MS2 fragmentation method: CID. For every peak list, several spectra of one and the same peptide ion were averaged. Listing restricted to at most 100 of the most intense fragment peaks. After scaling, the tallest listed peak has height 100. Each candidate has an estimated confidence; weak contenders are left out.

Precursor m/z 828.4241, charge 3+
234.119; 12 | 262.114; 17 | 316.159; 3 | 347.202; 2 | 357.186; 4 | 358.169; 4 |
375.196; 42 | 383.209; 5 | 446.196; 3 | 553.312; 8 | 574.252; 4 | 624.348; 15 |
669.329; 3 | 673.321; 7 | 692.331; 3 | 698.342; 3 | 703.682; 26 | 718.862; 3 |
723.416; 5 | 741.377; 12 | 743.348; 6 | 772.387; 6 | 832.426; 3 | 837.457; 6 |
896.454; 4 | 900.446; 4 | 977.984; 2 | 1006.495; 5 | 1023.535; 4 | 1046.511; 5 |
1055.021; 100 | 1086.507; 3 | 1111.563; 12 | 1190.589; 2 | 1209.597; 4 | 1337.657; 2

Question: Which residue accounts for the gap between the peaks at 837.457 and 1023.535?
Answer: The spacing comes out at 186.078. That corresponds to tryptophan (W), residue mass 186.079.

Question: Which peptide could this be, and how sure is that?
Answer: NFLPGYQQVVQGEWNVAGIAHR 0.99

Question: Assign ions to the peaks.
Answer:
m/z 383.209: y3 +AHR
m/z 553.312: y5 +GI
m/z 624.348: y6 +A
m/z 723.416: y7 +V
m/z 837.457: y8 +N
m/z 1023.535: y9 +W
m/z 1209.597: y11 +GE
m/z 1337.657: y12 +Q
m/z 669.329: y12^2
m/z 718.862: y13^2 +V
m/z 832.426: y15^2 +QV
m/z 896.454: y16^2 +Q
m/z 977.984: y17^2 +Y
m/z 1006.495: y18^2 +G
m/z 1055.021: y19^2 +P
m/z 703.682: y19^3
m/z 1111.563: y20^2 +L
m/z 741.377: y20^3
m/z 262.114: b2 +NF
m/z 375.196: b3 +L
m/z 692.331: b6 +PGY
m/z 1046.511: y19-NH3^2
m/z 357.186: b3-H2O
m/z 358.169: b3-NH3
m/z 234.119: a2
m/z 347.202: a3
m/z 446.196: int. PGYQ
m/z 574.252: int. PGYQQ
m/z 673.321: int. PGYQQV